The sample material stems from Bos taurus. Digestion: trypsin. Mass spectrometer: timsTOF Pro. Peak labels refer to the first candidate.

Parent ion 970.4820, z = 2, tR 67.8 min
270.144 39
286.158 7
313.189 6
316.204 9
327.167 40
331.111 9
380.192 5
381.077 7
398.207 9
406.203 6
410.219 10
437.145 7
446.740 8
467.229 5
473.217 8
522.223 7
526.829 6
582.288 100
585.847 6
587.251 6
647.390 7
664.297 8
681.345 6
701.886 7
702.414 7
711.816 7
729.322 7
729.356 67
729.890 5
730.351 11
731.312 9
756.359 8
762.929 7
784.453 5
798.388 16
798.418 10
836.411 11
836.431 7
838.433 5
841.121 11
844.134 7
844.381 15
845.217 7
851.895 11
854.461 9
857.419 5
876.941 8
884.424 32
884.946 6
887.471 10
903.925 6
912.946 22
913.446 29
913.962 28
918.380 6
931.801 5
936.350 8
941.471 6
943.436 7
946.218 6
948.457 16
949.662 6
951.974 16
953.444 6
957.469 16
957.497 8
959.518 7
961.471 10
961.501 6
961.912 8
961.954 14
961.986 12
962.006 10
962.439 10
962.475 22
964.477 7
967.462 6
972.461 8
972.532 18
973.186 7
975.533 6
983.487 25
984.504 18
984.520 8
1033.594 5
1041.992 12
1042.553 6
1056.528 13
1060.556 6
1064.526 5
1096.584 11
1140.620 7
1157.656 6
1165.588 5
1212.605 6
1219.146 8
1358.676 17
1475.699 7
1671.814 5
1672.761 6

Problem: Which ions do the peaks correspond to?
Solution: 270.14 y3, 327.17 y4, 398.21 y5, 467.23 y6-H2O, 473.22 b4, 582.29 y7, 729.36 y8, 798.39 b15-H2O^2+, 844.38 y9, 884.42 b8, 912.95 b18^2+, 913.45 b18^2+ isotope, 957.47 y10, 961.47 prec-H2O^2+, 961.95 prec-NH3^2+, 983.49 b9, 1056.53 y11, 1096.58 b10, 1358.68 b12

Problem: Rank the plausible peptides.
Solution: THFSPSNIVLDFPSAGPGP
Reliability: confident, 99%

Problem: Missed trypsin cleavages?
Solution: No missed sites.

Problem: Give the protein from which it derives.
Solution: Sulfhydryl oxidase (QSOX1, F1MM32), residues 534 to 552.